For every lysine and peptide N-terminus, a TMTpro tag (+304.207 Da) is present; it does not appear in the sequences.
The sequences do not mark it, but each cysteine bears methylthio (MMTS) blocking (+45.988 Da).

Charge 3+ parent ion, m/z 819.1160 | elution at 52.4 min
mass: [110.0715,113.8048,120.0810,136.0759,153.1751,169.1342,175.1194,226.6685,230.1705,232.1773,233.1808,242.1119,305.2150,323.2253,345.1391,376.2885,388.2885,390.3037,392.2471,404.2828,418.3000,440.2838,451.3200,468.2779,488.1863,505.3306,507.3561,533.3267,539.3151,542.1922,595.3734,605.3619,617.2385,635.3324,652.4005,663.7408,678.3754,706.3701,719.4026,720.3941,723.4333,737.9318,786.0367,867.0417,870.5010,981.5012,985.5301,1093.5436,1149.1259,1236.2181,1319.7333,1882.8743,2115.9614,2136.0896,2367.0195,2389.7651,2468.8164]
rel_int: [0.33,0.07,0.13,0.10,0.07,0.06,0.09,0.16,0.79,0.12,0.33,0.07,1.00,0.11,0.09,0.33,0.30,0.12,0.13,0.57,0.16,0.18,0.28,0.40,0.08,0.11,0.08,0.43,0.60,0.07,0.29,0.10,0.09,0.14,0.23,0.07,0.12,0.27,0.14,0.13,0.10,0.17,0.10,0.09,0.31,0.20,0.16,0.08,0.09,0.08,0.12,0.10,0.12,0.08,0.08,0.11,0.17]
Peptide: VEWFDGKDFQGSK
Probability: 99%
Elemental formula: C95[13C]21H174N20[15N]6O31
Monoisotopic mass: 2454.3365 Da
Matched intensity: 39%
Bond coverage: 9 of 12
From protein: RNA-binding protein EWS (EWSR1, Q01844)
Position in protein: 427-439
Protein's organism: Homo sapiens
Neutral mass: 2454.326 Da
Specificity: one end was not made by the enzyme
Explained peaks:
| m/z | ion |
|---|---|
| 120.0810 | imm. F |
| 305.2150 | intact tag |
| 376.2885 | a1 |
| 404.2828 | b1 |
| 451.3200 | y1 |
| 505.3306 | a2 |
| 533.3267 | b2 |
| 595.3734 | y3 |
| 605.3619 | int DGK |
| 719.4026 | b3 |
| 723.4333 | y4 |
| 737.9318 | y8^2+ |
| 870.5010 | y5 |
| 981.5012 | b5 |
| 985.5301 | y6 |

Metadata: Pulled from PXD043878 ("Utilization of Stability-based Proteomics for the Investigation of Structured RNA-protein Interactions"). The sample is from Homo sapiens. Sample details: strain: LNCaP; material: nuclear lysate. The protease used was trypsin. Instrument: Orbitrap Exploris 480, HCD.